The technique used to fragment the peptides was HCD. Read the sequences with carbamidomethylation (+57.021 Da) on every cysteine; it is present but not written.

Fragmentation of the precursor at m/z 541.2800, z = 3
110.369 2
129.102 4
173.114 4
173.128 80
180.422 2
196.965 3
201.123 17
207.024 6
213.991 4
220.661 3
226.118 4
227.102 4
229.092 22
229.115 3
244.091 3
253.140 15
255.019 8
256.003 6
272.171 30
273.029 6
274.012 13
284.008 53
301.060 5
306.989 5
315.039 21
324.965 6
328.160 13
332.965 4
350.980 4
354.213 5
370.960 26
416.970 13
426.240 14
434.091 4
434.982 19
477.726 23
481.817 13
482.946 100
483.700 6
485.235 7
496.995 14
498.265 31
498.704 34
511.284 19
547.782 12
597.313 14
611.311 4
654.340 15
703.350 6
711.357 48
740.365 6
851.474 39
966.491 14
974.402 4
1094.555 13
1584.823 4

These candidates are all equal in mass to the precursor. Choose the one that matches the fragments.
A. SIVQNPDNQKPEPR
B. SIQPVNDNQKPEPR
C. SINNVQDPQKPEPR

Best fit: C
How many b and y ions does each candidate match? 5 for A, 6 for B and 12 for C.

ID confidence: very high, 99%
Peak assignments: 173.128 is a(2), 201.123 is b(2), 272.171 is y(2), 328.160 is int NNV, 354.213 is int PQK, 426.240 is y(7) 2+, 498.265 is y(4), 547.782 is y(9) 2+, 597.313 is y(10) 2+, 611.311 is b(11) 2+, 654.340 is y(11) 2+, 711.357 is y(12) 2+, 851.474 is y(7), 966.491 is y(8), 1094.555 is y(9)